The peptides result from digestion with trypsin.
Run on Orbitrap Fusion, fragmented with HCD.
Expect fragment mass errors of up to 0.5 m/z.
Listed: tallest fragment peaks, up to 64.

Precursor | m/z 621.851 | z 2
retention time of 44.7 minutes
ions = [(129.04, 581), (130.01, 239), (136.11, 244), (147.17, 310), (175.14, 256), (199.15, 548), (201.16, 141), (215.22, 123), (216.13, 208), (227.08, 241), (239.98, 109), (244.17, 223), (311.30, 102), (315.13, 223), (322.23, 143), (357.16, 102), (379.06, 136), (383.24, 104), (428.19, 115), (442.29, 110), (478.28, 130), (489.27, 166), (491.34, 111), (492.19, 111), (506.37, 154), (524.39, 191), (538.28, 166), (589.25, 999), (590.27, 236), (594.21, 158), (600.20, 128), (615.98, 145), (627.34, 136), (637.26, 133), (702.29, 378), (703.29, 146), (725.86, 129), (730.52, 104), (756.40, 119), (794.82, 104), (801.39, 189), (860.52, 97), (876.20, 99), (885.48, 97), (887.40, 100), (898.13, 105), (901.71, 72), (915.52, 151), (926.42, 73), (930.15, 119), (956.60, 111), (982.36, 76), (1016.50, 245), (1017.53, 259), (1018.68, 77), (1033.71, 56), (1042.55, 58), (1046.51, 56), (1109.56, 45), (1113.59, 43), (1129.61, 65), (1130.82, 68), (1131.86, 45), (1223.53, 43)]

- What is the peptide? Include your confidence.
  LLTNVIPSEEK [0.99]

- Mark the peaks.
  y(1)-18 (129.04); y(1) (147.17); a(2) (199.15); b(2) (227.08); b(4) (442.29); y(4) (492.19); y(5) (589.25); y(5) iso1 (590.27); y(6) (702.29); y(6) iso1 (703.29); y(7) (801.39); y(8) (915.52); y(9) (1016.50); y(10) (1129.61)

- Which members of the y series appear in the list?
  y1, y4, y5, y6, y7, y8, y9 and y10.

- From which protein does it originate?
  Actin-related protein 5 (actr5.S, A0A974H0R2), residues 277 to 287; the same sequence is also encoded elsewhere (other genes: 1).

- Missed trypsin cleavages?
  No, none.

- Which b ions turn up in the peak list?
  b2 and b4.